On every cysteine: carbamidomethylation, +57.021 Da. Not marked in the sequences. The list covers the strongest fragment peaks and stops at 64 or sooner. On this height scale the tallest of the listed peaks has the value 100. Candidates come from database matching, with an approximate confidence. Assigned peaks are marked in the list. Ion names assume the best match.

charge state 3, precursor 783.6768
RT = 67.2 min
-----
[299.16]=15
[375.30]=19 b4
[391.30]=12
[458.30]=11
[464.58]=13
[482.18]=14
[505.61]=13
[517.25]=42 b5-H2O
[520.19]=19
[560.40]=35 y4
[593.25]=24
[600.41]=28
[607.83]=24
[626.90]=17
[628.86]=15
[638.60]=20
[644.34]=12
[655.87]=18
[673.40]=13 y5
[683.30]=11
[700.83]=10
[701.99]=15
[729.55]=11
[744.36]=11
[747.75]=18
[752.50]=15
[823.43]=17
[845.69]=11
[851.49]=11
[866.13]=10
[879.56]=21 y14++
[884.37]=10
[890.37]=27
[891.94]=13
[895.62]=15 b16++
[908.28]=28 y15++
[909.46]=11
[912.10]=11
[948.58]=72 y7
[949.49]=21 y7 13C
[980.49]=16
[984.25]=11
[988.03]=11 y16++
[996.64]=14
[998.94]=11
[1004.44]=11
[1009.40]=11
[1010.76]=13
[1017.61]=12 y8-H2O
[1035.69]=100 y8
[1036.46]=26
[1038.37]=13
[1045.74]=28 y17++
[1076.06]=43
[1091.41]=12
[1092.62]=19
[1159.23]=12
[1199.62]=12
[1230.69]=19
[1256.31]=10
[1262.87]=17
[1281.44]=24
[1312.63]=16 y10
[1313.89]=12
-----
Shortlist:
  GSDDCGGFLKNYSGW[Dioxidation]ISYYK | 0.90
Modifications: dioxidation on W15
Elemental formula: C105H145N25O35S
Explained intensity: 36%
Cleavages seen: 9 of 19
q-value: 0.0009
Observed mass: 2348.009 Da
Order not fixed by the main ion series: G1-D3, G7-K10, N11-Y12, G14-W15, S17-K20

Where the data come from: Source species: Sus scrofa domesticus. Sample details: strain: Pietrain; material: ejaculated spermatozoa; health: mature fertile; fraction: gel band 16; extract: SDS extraction, SDS-PAGE in-gel tryptic digest. The sample was digested using trypsin. The mass spectrometer used was LTQ Orbitrap Velos, with CID as the fragmentation method. Fragment m/z values are accurate only to about 0.5.